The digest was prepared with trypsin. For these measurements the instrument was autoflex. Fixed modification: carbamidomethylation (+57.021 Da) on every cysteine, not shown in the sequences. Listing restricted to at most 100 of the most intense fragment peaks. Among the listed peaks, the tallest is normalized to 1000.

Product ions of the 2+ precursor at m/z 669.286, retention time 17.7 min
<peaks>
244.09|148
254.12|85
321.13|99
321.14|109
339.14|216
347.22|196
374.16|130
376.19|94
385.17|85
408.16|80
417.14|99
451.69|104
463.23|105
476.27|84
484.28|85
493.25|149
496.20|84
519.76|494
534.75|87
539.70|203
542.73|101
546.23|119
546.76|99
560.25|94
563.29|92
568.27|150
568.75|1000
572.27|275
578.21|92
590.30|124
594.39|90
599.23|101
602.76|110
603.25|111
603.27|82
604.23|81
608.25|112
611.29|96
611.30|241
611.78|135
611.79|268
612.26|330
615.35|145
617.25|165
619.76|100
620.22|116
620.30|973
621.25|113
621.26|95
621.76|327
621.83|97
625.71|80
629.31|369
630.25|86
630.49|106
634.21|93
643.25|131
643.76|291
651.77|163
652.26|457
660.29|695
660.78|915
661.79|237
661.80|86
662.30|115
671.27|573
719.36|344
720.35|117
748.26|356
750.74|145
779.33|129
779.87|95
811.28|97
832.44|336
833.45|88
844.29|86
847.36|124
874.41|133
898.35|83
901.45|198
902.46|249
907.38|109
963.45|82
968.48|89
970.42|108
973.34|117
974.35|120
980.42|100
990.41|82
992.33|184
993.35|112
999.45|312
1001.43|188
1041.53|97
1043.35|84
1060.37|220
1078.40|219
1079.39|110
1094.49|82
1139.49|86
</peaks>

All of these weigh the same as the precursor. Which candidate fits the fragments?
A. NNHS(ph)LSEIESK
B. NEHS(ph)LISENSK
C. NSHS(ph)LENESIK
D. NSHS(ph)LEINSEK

Chosen: C (NSHS(ph)LENESIK). Tally of matched b and y ions: 2 for A, 4 for B, 11 for C and 7 for D.

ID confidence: 99%
Peak assignments: 347.22 y3 +SIK, 476.27 y4 +E, 719.36 y6 +EN, 832.44 y7 +L, 999.45 y8 +S(ph), 568.75 y9^2 +H, 612.26 y10^2 +S, 339.14 b3 +NSH, 748.26 b6 +S(ph)LE, 1078.40 b9 +NES, 539.70 b9^2, 901.45 y8-H3PO4, 519.76 y9-H3PO4^2, 560.25 y9-NH3^2, 563.29 y10-H3PO4^2, 603.27 y10-H2O^2, 321.13 b3-H2O, 408.16 b4-H3PO4, 844.29 b7-H2O, 973.34 b8-H2O, 980.42 b9-H3PO4, 1060.37 b9-H2O, 620.30 precursor-H3PO4^2, 660.29 precursor-H2O^2, 660.78 precursor-NH3^2, 244.09 int. EN